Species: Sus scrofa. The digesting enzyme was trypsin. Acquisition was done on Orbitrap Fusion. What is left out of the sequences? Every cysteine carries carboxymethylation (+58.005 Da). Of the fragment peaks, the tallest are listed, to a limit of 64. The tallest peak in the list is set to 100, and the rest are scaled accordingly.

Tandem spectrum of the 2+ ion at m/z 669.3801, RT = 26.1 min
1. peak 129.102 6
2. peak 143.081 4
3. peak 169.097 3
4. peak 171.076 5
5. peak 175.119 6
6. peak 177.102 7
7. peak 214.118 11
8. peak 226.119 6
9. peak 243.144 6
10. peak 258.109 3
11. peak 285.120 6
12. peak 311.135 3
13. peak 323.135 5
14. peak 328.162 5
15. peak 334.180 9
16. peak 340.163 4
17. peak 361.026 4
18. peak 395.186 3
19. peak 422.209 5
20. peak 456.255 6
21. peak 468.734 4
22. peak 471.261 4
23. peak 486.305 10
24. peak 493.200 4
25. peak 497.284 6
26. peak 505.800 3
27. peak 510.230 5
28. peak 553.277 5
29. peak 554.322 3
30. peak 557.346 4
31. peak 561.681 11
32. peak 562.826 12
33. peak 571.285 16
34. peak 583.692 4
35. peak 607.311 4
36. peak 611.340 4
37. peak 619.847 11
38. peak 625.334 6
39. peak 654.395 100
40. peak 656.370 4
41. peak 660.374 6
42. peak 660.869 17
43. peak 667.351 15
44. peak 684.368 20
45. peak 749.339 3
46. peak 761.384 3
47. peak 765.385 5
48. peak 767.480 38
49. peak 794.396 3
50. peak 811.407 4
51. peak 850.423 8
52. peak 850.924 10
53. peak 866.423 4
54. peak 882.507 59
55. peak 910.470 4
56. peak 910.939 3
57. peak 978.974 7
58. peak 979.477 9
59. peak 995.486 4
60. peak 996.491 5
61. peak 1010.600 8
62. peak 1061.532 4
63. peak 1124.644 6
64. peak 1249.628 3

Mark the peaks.
169.097 [int. PA] | 175.119 [y_1] | 214.118 [b_2] | 243.144 [int. NK] | 311.135 [b_3-NH3] | 328.162 [b_3] | 456.255 [b_4] | 486.305 [y_4] | 505.800 [y_9++] | 553.277 [b_5-H2O] | 557.346 [y_5] | 562.826 [y_10++] | 571.285 [b_5] | 611.340 [y_11-NH3++] | 619.847 [y_11++] | 654.395 [y_6] | 656.370 [a_6] | 660.374 [parent-H2O++] | 660.869 [parent-NH3++] | 684.368 [b_6] | 767.480 [y_7] | 882.507 [y_8] | 1010.600 [y_9] | 1124.644 [y_10]

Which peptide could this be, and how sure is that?
VNNKDLPAPITR
Match probability: 99%